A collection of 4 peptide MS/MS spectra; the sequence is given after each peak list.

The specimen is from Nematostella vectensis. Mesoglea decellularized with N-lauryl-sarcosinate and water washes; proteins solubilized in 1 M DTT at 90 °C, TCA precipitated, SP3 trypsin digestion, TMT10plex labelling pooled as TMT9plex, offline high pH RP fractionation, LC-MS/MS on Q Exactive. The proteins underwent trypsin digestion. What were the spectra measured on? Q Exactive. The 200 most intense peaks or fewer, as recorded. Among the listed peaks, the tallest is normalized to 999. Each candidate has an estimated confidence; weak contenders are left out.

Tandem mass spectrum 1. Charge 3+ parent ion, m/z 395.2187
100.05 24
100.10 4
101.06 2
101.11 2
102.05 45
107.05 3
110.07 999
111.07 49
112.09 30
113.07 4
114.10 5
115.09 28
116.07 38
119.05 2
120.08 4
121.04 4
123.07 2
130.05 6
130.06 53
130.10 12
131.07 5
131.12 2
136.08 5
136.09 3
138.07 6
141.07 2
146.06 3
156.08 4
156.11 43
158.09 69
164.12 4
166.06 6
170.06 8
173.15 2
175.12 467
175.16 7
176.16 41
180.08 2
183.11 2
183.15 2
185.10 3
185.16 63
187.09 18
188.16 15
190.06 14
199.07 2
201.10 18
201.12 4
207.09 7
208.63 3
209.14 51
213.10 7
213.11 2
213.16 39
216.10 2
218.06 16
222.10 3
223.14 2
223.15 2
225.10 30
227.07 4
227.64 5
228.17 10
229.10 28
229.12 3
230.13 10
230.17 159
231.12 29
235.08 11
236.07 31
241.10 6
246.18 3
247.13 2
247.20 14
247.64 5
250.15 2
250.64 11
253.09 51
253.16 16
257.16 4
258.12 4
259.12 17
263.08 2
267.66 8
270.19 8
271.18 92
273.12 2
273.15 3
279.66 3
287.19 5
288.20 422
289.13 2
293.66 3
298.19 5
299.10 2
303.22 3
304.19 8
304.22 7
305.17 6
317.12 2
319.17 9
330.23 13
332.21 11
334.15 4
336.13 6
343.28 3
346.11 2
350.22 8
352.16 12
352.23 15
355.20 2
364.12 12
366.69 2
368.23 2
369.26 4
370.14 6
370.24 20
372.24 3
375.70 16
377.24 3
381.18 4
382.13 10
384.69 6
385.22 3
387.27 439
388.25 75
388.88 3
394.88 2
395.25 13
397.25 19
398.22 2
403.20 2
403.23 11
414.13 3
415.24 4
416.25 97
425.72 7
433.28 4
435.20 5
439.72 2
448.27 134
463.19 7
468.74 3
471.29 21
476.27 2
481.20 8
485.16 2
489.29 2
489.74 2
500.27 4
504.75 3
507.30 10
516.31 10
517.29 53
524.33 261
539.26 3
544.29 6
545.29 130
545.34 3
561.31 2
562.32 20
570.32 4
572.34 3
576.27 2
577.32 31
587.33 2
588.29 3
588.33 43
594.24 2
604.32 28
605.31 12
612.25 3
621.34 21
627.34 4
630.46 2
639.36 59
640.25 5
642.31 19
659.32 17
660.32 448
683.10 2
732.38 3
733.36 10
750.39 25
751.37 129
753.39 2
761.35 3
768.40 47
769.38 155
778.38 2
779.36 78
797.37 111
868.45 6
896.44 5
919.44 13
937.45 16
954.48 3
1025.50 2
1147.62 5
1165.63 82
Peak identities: 175.12 [y(1) +R], 288.20 [y(2) +L], 387.27 [y(3) +V], 524.33 [y(4) +H], 639.36 [y(5) +D], 768.40 [y(6) +E], 416.25 [b(1) +[TMT6plex]-W], 545.29 [b(2) +E], 660.32 [b(3) +D], 797.37 [b(4) +H], 896.44 [b(5) +V], 158.09 [y(1)-NH3], 270.19 [y(2)-H2O], 271.18 [y(2)-NH3], 369.26 [y(3)-H2O], 370.24 [y(3)-NH3], 507.30 [y(4)-NH3], 621.34 [y(5)-H2O], 750.39 [y(6)-H2O], 751.37 [y(6)-NH3], 375.70 [y(6)-H2O 2+], 642.31 [b(3)-H2O], 779.36 [b(4)-H2O], 439.72 [b(5)-H2O 2+], 388.25 [a(1)], 517.29 [a(2)], 769.38 [a(4)], 868.45 [a(5)], 185.16 [int. VL-CO], 213.16 [int. VL], 225.10 [int. DH-CO], 253.09 [int. DH], 350.22 [int. HVL], 352.16 [int. DHV], 364.12 [int. EDH-H2O], 382.13 [int. EDH], 481.20 [int. EDHV], 102.05 [imm(E)], 110.07 [imm(H)], 112.09 [imm(R-NH3)], 230.17 [tag ion], 111.07 [imm(H) isotope]
Peptide matches:
1. [TMT6plex]-WEDHVLR | almost certain
Elemental formula: C51[13C]4H83N14[15N]O14; Theoretical neutral mass: 1182.6348 Da; Precursor neutral mass: 1182.634 Da; Order not shown by the fragments: none

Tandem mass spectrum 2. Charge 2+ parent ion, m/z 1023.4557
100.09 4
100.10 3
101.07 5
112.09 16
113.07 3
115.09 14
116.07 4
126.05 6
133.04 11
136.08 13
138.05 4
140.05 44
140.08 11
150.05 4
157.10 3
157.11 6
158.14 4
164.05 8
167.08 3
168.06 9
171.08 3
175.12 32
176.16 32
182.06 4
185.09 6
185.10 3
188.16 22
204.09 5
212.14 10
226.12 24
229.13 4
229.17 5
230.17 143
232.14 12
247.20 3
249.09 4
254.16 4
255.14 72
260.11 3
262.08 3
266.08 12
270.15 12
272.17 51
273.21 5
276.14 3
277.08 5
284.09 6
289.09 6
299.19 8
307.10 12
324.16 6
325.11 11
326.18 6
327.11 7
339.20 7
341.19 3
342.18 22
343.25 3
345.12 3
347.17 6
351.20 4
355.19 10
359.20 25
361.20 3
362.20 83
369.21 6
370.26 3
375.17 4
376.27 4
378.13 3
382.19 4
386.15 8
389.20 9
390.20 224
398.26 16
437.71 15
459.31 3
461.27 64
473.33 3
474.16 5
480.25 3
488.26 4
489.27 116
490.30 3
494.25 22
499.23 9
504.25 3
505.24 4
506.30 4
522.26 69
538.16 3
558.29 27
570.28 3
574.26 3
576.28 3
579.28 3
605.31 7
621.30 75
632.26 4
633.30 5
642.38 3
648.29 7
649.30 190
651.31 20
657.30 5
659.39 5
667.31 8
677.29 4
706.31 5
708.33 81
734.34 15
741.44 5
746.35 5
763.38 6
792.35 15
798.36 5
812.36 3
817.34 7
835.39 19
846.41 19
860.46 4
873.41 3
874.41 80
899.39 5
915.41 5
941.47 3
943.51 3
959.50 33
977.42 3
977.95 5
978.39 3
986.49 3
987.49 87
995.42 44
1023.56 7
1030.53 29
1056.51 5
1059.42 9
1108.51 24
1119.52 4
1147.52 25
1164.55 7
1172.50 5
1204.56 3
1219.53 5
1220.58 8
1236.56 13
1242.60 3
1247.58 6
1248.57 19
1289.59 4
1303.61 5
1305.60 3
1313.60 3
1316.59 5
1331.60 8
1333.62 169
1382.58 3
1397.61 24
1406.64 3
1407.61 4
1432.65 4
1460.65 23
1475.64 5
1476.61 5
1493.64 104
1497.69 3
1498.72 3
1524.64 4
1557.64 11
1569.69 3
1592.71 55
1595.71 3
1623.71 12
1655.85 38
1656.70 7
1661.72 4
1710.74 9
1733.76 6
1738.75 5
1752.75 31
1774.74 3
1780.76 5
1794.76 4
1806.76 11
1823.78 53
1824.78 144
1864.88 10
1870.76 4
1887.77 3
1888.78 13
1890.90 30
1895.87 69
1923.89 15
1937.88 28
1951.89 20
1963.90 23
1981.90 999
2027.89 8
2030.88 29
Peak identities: 175.12 [y(1) +R], 272.17 [y(2) +P], 359.20 [y(3) +S], 522.26 [y(4) +Y], 651.31 [y(5) +E], 899.39 [y(7) +TM[Oxidation]], 1059.42 [y(8) +C[Carbamidomethyl]], 1172.50 [y(9) +I], 1397.61 [y(11) +PQ], 1557.64 [y(12) +C[Carbamidomethyl]], 1656.70 [y(13) +V], 390.20 [b(1) +[TMT6plex]-C[Carbamidomethyl]], 489.27 [b(2) +V], 649.30 [b(3) +C[Carbamidomethyl]], 746.35 [b(4) +P], 874.41 [b(5) +Q], 987.49 [b(6) +I], 1147.52 [b(7) +C[Carbamidomethyl]], 1248.57 [b(8) +T], 1524.64 [b(10) +M[Oxidation]E], 1774.74 [b(12) +YS], 157.11 [y(1)-H2O], 254.16 [y(2)-H2O], 255.14 [y(2)-NH3], 341.19 [y(3)-H2O], 342.18 [y(3)-NH3], 504.25 [y(4)-H2O], 505.24 [y(4)-NH3], 633.30 [y(5)-H2O], 734.34 [y(6)-CH4SO], 835.39 [y(7)-CH4SO], 995.42 [y(8)-CH4SO], 1108.51 [y(9)-CH4SO], 1236.56 [y(10)-CH4SO], 1333.62 [y(11)-CH4SO], 1493.64 [y(12)-CH4SO], 1592.71 [y(13)-CH4SO], 1331.60 [b(9)-CH4SO], 1460.65 [b(10)-CH4SO], 1623.71 [b(11)-CH4SO], 1710.74 [b(12)-CH4SO], 362.20 [a(1)], 461.27 [a(2)], 621.30 [a(3)], 846.41 [a(5)], 959.50 [a(6)], 1119.52 [a(7)], 1220.58 [a(8)], 339.20 [int. PQI], 378.13 [int. TM[Oxidation]E], 386.15 [int. C[Carbamidomethyl]PQ], 499.23 [int. C[Carbamidomethyl]PQI], 538.16 [int. C[Carbamidomethyl]TM[Oxidation]E], 101.07 [imm(Q)], 112.09 [imm(R-NH3)], 133.04 [imm(C(cam))], 136.08 [imm(Y)], 230.17 [tag ion]
Peptide matches:
1. [TMT6plex]-C[Carbamidomethyl]VC[Carbamidomethyl]PQIC[Carbamidomethyl]TM[Oxidation]EYSPR | almost certain
Elemental formula: C81[13C]4H137N22[15N]O27S4; Theoretical neutral mass: 2044.9042 Da; Precursor neutral mass: 2044.897 Da; Order not shown by the fragments: none

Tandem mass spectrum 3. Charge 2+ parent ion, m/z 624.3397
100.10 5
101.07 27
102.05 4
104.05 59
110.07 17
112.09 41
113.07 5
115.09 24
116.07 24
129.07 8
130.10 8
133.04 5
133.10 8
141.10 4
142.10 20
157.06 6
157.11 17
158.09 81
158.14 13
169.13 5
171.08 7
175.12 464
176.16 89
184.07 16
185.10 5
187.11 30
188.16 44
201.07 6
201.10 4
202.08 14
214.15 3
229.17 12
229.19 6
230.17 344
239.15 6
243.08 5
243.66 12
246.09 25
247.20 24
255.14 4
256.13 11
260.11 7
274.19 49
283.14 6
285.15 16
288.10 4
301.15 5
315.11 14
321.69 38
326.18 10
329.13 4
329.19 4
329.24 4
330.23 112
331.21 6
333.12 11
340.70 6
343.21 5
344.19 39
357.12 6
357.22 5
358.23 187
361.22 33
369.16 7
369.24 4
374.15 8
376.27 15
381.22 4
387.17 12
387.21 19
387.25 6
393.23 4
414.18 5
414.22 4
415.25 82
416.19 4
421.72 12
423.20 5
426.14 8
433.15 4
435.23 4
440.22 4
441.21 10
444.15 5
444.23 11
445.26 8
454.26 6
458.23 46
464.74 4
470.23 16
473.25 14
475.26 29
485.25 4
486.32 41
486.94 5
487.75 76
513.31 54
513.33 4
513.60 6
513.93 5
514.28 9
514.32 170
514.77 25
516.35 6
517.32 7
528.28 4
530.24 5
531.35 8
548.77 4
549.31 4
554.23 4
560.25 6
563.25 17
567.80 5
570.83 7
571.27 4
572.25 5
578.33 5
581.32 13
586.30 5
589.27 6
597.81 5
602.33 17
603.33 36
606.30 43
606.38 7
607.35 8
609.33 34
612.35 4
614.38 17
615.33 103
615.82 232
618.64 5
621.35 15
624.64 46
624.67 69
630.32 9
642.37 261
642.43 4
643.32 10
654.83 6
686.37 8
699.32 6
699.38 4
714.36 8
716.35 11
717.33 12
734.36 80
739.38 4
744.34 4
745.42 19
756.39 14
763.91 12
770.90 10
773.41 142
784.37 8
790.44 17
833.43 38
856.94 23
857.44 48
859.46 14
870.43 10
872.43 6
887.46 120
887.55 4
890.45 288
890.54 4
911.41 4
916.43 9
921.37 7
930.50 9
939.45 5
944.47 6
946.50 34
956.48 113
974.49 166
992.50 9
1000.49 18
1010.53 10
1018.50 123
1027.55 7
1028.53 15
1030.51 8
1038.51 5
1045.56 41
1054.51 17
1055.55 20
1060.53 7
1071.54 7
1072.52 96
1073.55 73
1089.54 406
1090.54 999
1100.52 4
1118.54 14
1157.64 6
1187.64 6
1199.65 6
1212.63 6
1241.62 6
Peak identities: 175.12 [y(1) +R], 274.19 [y(2) +V], 361.22 [y(3) +S], 475.26 [y(4) +N], 606.30 [y(5) +M], 734.36 [y(6) +Q], 833.43 [y(7) +V], 890.45 [y(8) +G], 358.23 [b(1) +[TMT6plex]-Q], 415.25 [b(2) +G], 514.32 [b(3) +V], 642.37 [b(4) +Q], 773.41 [b(5) +M], 887.46 [b(6) +N], 974.49 [b(7) +S], 1073.55 [b(8) +V], 157.11 [y(1)-H2O], 158.09 [y(1)-NH3], 343.21 [y(3)-H2O], 344.19 [y(3)-NH3], 458.23 [y(4)-NH3], 589.27 [y(5)-NH3], 716.35 [y(6)-H2O], 717.33 [y(6)-NH3], 872.43 [y(8)-H2O], 756.39 [b(5)-NH3], 870.43 [b(6)-NH3], 956.48 [b(7)-H2O], 1055.55 [b(8)-H2O], 330.23 [a(1)], 387.25 [a(2)], 486.32 [a(3)], 614.38 [a(4)], 745.42 [a(5)], 859.46 [a(6)], 946.50 [a(7)], 1045.56 [a(8)], 615.33 [precursor-H2O 2+], 615.82 [precursor-NH3 2+], 184.07 [int. NS-H2O], 187.11 [int. SV], 202.08 [int. NS], 246.09 [int. MN], 260.11 [int. QM], 283.14 [int. NSV-H2O], 285.15 [int. GVQ], 301.15 [int. NSV], 315.11 [int. MNS-H2O], 333.12 [int. MNS], 374.15 [int. QMN], 416.19 [int. GVQM], 101.07 [imm(Q)], 104.05 [imm(M)], 112.09 [imm(R-NH3)], 230.17 [tag ion]
Peptide matches:
1. [TMT6plex]-QGVQMNSVR | almost certain
Elemental formula: C48[13C]4H91N16[15N]O16S; Theoretical neutral mass: 1246.6655 Da; Precursor neutral mass: 1246.665 Da; Order not shown by the fragments: none

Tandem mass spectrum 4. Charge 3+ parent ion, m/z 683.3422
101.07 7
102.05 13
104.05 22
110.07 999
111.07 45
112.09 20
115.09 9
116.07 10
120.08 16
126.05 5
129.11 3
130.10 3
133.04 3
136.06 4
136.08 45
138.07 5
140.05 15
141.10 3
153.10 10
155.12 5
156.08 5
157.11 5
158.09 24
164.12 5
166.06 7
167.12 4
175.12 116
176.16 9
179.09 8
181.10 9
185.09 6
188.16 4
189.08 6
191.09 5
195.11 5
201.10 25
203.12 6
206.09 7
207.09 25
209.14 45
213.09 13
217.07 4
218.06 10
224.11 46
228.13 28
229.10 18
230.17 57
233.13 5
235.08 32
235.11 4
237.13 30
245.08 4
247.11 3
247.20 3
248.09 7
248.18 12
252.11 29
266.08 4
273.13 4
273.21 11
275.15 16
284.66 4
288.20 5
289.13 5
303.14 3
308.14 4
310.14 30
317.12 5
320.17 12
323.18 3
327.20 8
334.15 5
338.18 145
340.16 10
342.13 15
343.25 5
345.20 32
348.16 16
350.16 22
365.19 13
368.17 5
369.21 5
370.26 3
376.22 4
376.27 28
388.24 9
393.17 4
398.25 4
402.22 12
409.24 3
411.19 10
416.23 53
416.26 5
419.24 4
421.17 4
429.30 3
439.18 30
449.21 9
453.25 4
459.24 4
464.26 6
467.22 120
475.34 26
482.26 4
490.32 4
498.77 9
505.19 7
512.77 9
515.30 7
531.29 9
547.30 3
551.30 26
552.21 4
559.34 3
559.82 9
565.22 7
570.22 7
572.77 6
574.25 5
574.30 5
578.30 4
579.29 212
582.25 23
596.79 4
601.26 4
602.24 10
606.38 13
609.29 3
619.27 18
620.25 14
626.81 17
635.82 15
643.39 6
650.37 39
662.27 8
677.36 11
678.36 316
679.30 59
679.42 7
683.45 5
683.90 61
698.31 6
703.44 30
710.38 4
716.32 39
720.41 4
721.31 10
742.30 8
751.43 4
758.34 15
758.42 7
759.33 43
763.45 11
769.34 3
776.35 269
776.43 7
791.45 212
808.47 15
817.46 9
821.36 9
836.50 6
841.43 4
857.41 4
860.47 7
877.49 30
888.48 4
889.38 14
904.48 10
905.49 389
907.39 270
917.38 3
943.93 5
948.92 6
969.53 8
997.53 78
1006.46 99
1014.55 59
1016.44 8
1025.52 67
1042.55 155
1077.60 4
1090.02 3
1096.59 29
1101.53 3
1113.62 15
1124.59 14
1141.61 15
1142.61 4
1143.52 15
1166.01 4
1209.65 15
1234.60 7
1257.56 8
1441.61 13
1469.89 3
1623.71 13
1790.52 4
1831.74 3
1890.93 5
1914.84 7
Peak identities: 175.12 [y(1) +R], 338.18 [y(2) +Y], 467.22 [y(3) +E], 582.25 [y(4) +D], 679.30 [y(5) +P], 340.16 [y(5) 2+], 776.35 [y(6) +P], 907.39 [y(7) +M], 1006.46 [y(8) +V], 1143.52 [y(9) +H], 1257.56 [y(10) +N], 345.20 [b(1) +[TMT6plex]-D], 416.23 [b(2) +A], 579.29 [b(3) +Y], 678.36 [b(4) +V], 791.45 [b(5) +I], 905.49 [b(6) +N], 1042.55 [b(7) +H], 1141.61 [b(8) +V], 157.11 [y(1)-H2O], 158.09 [y(1)-NH3], 320.17 [y(2)-H2O], 449.21 [y(3)-H2O], 565.22 [y(4)-NH3], 662.27 [y(5)-NH3], 758.34 [y(6)-H2O], 759.33 [y(6)-NH3], 889.38 [y(7)-H2O], 1025.52 [b(7)-NH3], 512.77 [b(7)-H2O 2+], 1124.59 [b(8)-NH3], 388.24 [a(2)], 551.30 [a(3)], 650.37 [a(4)], 763.45 [a(5)], 877.49 [a(6)], 1014.55 [a(7)], 1113.62 [a(8)], 167.12 [int. PP-CO], 185.09 [int. PD-CO], 195.11 [int. PP], 201.10 [int. MP-CO], 209.14 [int. HV-CO], 213.09 [int. PD], 224.11 [int. NH-CO], 228.13 [int. IN], 229.10 [int. MP], 235.11 [int. AY], 237.13 [int. HV], 245.08 [int. DE], 252.11 [int. NH], 310.14 [int. PPD], 327.20 [int. VIN], 342.13 [int. PDE], 365.19 [int. INH], 368.17 [int. HVM], 439.18 [int. PPDE], 464.26 [int. VINH], 505.19 [int. PDEY], 602.24 [int. PPDEY], 102.05 [imm(E)], 104.05 [imm(M)], 110.07 [imm(H)], 112.09 [imm(R-NH3)], 129.11 [imm(R)], 136.08 [imm(Y)], 230.17 [tag ion], 111.07 [imm(H) isotope], 1142.61 [b(8) isotope]
Peptide matches:
1. [TMT6plex]-DAYVINHVMPPDEYR | almost certain
Elemental formula: C89[13C]4H139N22[15N]O27S; Theoretical neutral mass: 2047.0036 Da; Precursor neutral mass: 2047.005 Da; Order not shown by the fragments: none